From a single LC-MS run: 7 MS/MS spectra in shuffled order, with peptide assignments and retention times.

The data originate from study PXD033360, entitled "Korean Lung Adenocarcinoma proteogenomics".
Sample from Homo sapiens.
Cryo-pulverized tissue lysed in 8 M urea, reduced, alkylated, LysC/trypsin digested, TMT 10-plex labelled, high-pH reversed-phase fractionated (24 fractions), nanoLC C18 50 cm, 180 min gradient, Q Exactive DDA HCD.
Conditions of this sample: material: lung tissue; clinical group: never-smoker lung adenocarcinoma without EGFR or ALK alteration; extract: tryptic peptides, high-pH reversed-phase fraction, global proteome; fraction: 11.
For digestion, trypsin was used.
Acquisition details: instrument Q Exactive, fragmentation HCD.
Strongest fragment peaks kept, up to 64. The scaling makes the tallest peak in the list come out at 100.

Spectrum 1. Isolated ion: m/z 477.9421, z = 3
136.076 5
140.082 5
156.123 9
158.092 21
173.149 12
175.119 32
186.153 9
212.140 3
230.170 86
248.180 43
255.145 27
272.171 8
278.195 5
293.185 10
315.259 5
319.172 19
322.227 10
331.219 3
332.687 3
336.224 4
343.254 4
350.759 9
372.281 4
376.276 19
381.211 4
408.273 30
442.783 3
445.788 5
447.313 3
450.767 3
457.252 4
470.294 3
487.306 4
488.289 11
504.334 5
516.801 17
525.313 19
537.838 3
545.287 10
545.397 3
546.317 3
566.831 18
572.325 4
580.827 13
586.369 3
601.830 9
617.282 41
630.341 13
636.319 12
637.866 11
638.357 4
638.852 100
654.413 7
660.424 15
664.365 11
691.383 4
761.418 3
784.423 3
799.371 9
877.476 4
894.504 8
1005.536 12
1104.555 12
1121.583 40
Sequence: [TMT6plex]-IK[TMT6plex]DC[Carbamidomethyl]GQPR
Certainty: 99%
Fragment annotation:
136.076 5 unknown
140.082 5 unknown
156.123 9 unknown
158.092 21 y1-NH3
173.149 12 unknown
175.119 32 y1
186.153 9 unknown
212.140 3 unknown
230.170 86 cleaved tag
248.180 43 unknown
255.145 27 y2-NH3
272.171 8 y2
278.195 5 unknown
293.185 10 unknown
315.259 5 a1
319.172 19 unknown
322.227 10 unknown
331.219 3 unknown
332.687 3 unknown
336.224 4 unknown
343.254 4 b1
350.759 9 b2++
372.281 4 unknown
376.276 19 unknown
381.211 4 unknown
408.273 30 b3++
442.783 3 unknown
445.788 5 unknown
447.313 3 unknown
450.767 3 unknown
457.252 4 y4
470.294 3 unknown
487.306 4 unknown
488.289 11 b4++
504.334 5 unknown
516.801 17 b5++
525.313 19 unknown
537.838 3 unknown
545.287 10 y7++
545.397 3 unknown
546.317 3 unknown
566.831 18 unknown
572.325 4 unknown
580.827 13 b6++
586.369 3 unknown
601.830 9 unknown
617.282 41 y5
630.341 13 unknown
636.319 12 unknown
637.866 11 unknown
638.357 4 unknown
638.852 100 unknown
654.413 7 unknown
660.424 15 unknown
664.365 11 unknown
691.383 4 unknown
761.418 3 unknown
784.423 3 unknown
799.371 9 unknown
877.476 4 unknown
894.504 8 unknown
1005.536 12 unknown
1104.555 12 unknown
1121.583 40 unknown
tR = 84.9 min

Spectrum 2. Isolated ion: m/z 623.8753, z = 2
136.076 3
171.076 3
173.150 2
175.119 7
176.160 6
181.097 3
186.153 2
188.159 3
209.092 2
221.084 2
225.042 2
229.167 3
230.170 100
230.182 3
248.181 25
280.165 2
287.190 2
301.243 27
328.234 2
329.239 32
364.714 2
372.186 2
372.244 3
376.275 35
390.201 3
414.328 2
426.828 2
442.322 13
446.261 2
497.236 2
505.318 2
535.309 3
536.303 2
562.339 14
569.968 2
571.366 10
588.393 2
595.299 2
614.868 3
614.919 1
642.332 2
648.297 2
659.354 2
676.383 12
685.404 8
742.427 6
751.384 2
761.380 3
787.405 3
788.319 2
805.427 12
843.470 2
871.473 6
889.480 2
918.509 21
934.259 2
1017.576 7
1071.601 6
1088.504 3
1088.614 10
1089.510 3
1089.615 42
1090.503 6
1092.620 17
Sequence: [TMT6plex]-VIENGEK[TMT6plex]
Certainty: 99%
Fragment annotation:
136.076 3 unknown
171.076 3 unknown
173.150 2 unknown
175.119 7 unknown
176.160 6 unknown
181.097 3 unknown
186.153 2 unknown
188.159 3 unknown
209.092 2 unknown
221.084 2 unknown
225.042 2 unknown
229.167 3 unknown
230.170 100 cleaved tag
230.182 3 unknown
248.181 25 unknown
280.165 2 unknown
287.190 2 unknown
301.243 27 a1
328.234 2 unknown
329.239 32 b1
364.714 2 unknown
372.186 2 unknown
372.244 3 unknown
376.275 35 y1
390.201 3 unknown
414.328 2 a2
426.828 2 unknown
442.322 13 b2
446.261 2 unknown
497.236 2 unknown
505.318 2 y2
535.309 3 unknown
536.303 2 unknown
562.339 14 y3
569.968 2 unknown
571.366 10 b3
588.393 2 unknown
595.299 2 unknown
614.868 3 parent-H2O++
614.919 1 unknown
642.332 2 unknown
648.297 2 unknown
659.354 2 y4-NH3
676.383 12 y4
685.404 8 b4
742.427 6 b5
751.384 2 unknown
761.380 3 unknown
787.405 3 unknown
788.319 2 unknown
805.427 12 y5
843.470 2 unknown
871.473 6 b6
889.480 2 unknown
918.509 21 y6
934.259 2 unknown
1017.576 7 unknown
1071.601 6 unknown
1088.504 3 unknown
1088.614 10 unknown
1089.510 3 unknown
1089.615 42 unknown
1090.503 6 unknown
1092.620 17 unknown
tR = 102.7 min

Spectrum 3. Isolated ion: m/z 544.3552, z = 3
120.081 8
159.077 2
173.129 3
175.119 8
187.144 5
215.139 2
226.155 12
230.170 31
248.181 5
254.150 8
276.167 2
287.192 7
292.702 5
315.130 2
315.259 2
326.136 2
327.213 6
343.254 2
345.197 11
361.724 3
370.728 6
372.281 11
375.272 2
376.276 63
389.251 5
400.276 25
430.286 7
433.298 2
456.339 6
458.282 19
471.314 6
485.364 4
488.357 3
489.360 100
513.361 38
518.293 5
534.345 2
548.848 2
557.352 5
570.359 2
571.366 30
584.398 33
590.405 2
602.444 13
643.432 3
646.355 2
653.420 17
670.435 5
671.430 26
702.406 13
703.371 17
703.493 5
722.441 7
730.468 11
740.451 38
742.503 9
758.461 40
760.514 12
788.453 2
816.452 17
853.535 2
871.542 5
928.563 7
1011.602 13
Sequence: [TMT6plex]-GIIASSIGTILK[TMT6plex]
Certainty: 99%
Fragment annotation:
120.081 8 unknown
159.077 2 int AS
173.129 3 unknown
175.119 8 unknown
187.144 5 int TI-CO
215.139 2 int TI
226.155 12 unknown
230.170 31 cleaved tag
248.181 5 unknown
254.150 8 unknown
276.167 2 unknown
287.192 7 b1
292.702 5 unknown
315.130 2 unknown
315.259 2 unknown
326.136 2 unknown
327.213 6 unknown
343.254 2 unknown
345.197 11 unknown
361.724 3 unknown
370.728 6 unknown
372.281 11 a2
375.272 2 unknown
376.276 63 y1
389.251 5 unknown
400.276 25 b2
430.286 7 unknown
433.298 2 unknown
456.339 6 unknown
458.282 19 unknown
471.314 6 unknown
485.364 4 a3
488.357 3 unknown
489.360 100 y2
513.361 38 b3
518.293 5 unknown
534.345 2 unknown
548.848 2 unknown
557.352 5 unknown
570.359 2 unknown
571.366 30 unknown
584.398 33 b4
590.405 2 unknown
602.444 13 y3
643.432 3 a5
646.355 2 unknown
653.420 17 b5-H2O
670.435 5 unknown
671.430 26 b5
702.406 13 unknown
703.371 17 unknown
703.493 5 y4
722.441 7 unknown
730.468 11 a6
740.451 38 b6-H2O
742.503 9 y5-H2O
758.461 40 b6
760.514 12 y5
788.453 2 unknown
816.452 17 unknown
853.535 2 b7-H2O
871.542 5 b7
928.563 7 b8
1011.602 13 b9-H2O
tR = 167.4 min

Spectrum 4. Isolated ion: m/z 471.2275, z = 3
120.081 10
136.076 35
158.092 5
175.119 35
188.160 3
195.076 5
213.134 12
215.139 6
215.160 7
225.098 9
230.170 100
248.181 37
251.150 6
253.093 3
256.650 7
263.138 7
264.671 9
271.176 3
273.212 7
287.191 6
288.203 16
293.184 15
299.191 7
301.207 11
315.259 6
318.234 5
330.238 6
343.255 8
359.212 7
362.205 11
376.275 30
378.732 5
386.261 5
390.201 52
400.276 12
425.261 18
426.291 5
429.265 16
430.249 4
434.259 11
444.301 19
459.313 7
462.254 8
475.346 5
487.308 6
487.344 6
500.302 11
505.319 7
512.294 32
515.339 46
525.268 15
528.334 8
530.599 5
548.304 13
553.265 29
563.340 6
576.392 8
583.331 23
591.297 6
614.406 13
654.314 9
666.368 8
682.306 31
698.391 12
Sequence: [TMT6plex]-C[Carbamidomethyl]YEM[Oxidation]ASHLR
Certainty: 99%
Fragment annotation:
120.081 10 unknown
136.076 35 imm. Y
158.092 5 y1-NH3
175.119 35 y1
188.160 3 unknown
195.076 5 unknown
213.134 12 y3++
215.139 6 unknown
215.160 7 unknown
225.098 9 unknown
230.170 100 cleaved tag
248.181 37 unknown
251.150 6 unknown
253.093 3 unknown
256.650 7 y4++
263.138 7 unknown
264.671 9 unknown
271.176 3 y2-NH3
273.212 7 unknown
287.191 6 unknown
288.203 16 y2
293.184 15 unknown
299.191 7 unknown
301.207 11 unknown
315.259 6 unknown
318.234 5 unknown
330.238 6 unknown
343.255 8 unknown
359.212 7 unknown
362.205 11 a1
376.275 30 unknown
378.732 5 unknown
386.261 5 unknown
390.201 52 b1
400.276 12 unknown
425.261 18 y3
426.291 5 unknown
429.265 16 unknown
430.249 4 unknown
434.259 11 unknown
444.301 19 unknown
459.313 7 unknown
462.254 8 unknown
475.346 5 unknown
487.308 6 unknown
487.344 6 unknown
500.302 11 unknown
505.319 7 unknown
512.294 32 y4
515.339 46 unknown
525.268 15 a2
528.334 8 unknown
530.599 5 unknown
548.304 13 unknown
553.265 29 b2
563.340 6 unknown
576.392 8 unknown
583.331 23 y5
591.297 6 unknown
614.406 13 unknown
654.314 9 a3
666.368 8 y6-CH4SO
682.306 31 b3
698.391 12 unknown
tR = 98.7 min

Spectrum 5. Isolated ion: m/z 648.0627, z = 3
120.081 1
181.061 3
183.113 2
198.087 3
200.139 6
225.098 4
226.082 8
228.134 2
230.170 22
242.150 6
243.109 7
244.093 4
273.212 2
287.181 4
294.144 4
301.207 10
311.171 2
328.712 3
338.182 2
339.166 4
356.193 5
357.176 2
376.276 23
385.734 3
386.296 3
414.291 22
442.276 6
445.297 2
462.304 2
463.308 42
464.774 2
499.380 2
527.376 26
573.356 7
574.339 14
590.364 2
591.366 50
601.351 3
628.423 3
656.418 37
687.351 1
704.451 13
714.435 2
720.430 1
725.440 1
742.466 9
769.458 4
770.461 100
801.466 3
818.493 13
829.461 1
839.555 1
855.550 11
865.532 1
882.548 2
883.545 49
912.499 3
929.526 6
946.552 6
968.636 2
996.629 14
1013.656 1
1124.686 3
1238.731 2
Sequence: [TMT6plex]-ALLENLLQNIQSK[TMT6plex]
Certainty: 99%
Fragment annotation:
120.081 1 unknown
181.061 3 unknown
183.113 2 unknown
198.087 3 unknown
200.139 6 int NL-CO
225.098 4 unknown
226.082 8 int EN-H2O
228.134 2 int NL
230.170 22 cleaved tag
242.150 6 int LQ
243.109 7 int QN
244.093 4 int EN
273.212 2 a1
287.181 4 y3-H2O++
294.144 4 unknown
301.207 10 b1
311.171 2 unknown
328.712 3 unknown
338.182 2 unknown
339.166 4 int LEN-H2O
356.193 5 int LQN
357.176 2 int LEN
376.276 23 y1
385.734 3 unknown
386.296 3 a2
414.291 22 b2
442.276 6 unknown
445.297 2 y2-H2O
462.304 2 unknown
463.308 42 y2
464.774 2 y6-H2O++
499.380 2 a3
527.376 26 b3
573.356 7 y3-H2O
574.339 14 y3-NH3
590.364 2 unknown
591.366 50 y3
601.351 3 unknown
628.423 3 a4
656.418 37 b4
687.351 1 unknown
704.451 13 y4
714.435 2 unknown
720.430 1 unknown
725.440 1 unknown
742.466 9 a5
769.458 4 unknown
770.461 100 b5
801.466 3 y5-NH3
818.493 13 y5
829.461 1 unknown
839.555 1 unknown
855.550 11 a6
865.532 1 b6-H2O
882.548 2 unknown
883.545 49 b6
912.499 3 unknown
929.526 6 y6-NH3
946.552 6 y6
968.636 2 a7
996.629 14 b7
1013.656 1 unknown
1124.686 3 b8
1238.731 2 b9
tR = 177.5 min

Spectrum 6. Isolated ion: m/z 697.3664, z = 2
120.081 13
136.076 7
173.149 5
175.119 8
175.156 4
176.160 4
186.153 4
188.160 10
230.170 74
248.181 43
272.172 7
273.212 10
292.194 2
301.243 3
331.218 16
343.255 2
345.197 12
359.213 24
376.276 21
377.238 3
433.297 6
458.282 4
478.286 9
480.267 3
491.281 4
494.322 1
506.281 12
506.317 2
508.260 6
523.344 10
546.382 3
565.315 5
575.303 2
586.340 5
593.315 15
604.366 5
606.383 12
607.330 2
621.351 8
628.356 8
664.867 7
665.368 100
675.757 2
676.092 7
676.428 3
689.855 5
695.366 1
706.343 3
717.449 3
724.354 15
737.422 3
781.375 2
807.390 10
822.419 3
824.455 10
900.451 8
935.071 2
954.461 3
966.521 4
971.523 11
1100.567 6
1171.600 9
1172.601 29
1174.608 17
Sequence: [TMT6plex]-EFSMM[Oxidation]FK[TMT6plex]
Certainty: 99%
Fragment annotation:
120.081 13 imm. F
136.076 7 unknown
173.149 5 unknown
175.119 8 unknown
175.156 4 unknown
176.160 4 unknown
186.153 4 unknown
188.160 10 unknown
230.170 74 cleaved tag
248.181 43 unknown
272.172 7 unknown
273.212 10 unknown
292.194 2 unknown
301.243 3 unknown
331.218 16 a1
343.255 2 unknown
345.197 12 unknown
359.213 24 b1
376.276 21 y1
377.238 3 unknown
433.297 6 unknown
458.282 4 unknown
478.286 9 a2
480.267 3 unknown
491.281 4 unknown
494.322 1 unknown
506.281 12 b2
506.317 2 y2-NH3
508.260 6 unknown
523.344 10 y2
546.382 3 unknown
565.315 5 a3
575.303 2 b3-H2O
586.340 5 unknown
593.315 15 b3
604.366 5 unknown
606.383 12 y3-CH4SO
607.330 2 unknown
621.351 8 unknown
628.356 8 unknown
664.867 7 unknown
665.368 100 parent-CH4SO++
675.757 2 unknown
676.092 7 unknown
676.428 3 unknown
689.855 5 unknown
695.366 1 unknown
706.343 3 b4-H2O
717.449 3 unknown
724.354 15 b4
737.422 3 y4-CH4SO
781.375 2 unknown
807.390 10 b5-CH4SO
822.419 3 unknown
824.455 10 y5-CH4SO
900.451 8 unknown
935.071 2 unknown
954.461 3 b6-CH4SO
966.521 4 unknown
971.523 11 y6-CH4SO
1100.567 6 unknown
1171.600 9 unknown
1172.601 29 unknown
1174.608 17 unknown
tR = 149.9 min

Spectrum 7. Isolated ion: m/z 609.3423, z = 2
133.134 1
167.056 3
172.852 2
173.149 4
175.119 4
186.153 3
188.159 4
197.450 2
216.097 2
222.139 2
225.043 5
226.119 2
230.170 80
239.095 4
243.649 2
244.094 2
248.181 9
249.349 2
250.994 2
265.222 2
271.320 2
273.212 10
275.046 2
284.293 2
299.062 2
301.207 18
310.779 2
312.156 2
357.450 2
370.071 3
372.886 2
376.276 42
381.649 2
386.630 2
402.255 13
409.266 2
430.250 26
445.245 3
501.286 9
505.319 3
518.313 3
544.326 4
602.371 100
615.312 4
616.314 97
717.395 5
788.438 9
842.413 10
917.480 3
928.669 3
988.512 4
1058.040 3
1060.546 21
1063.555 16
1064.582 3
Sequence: [TMT6plex]-AEADPEK[TMT6plex]
Certainty: 99%
Fragment annotation:
133.134 1 unknown
167.056 3 unknown
172.852 2 unknown
173.149 4 unknown
175.119 4 unknown
186.153 3 unknown
188.159 4 unknown
197.450 2 unknown
216.097 2 unknown
222.139 2 unknown
225.043 5 unknown
226.119 2 unknown
230.170 80 cleaved tag
239.095 4 unknown
243.649 2 unknown
244.094 2 unknown
248.181 9 unknown
249.349 2 unknown
250.994 2 unknown
265.222 2 unknown
271.320 2 unknown
273.212 10 a1
275.046 2 unknown
284.293 2 unknown
299.062 2 unknown
301.207 18 b1
310.779 2 unknown
312.156 2 unknown
357.450 2 unknown
370.071 3 unknown
372.886 2 unknown
376.276 42 y1
381.649 2 unknown
386.630 2 unknown
402.255 13 a2
409.266 2 unknown
430.250 26 b2
445.245 3 unknown
501.286 9 b3
505.319 3 y2
518.313 3 unknown
544.326 4 unknown
602.371 100 y3
615.312 4 unknown
616.314 97 b4
717.395 5 y4
788.438 9 y5
842.413 10 b6
917.480 3 y6
928.669 3 unknown
988.512 4 unknown
1058.040 3 unknown
1060.546 21 unknown
1063.555 16 unknown
1064.582 3 unknown
tR = 88.7 min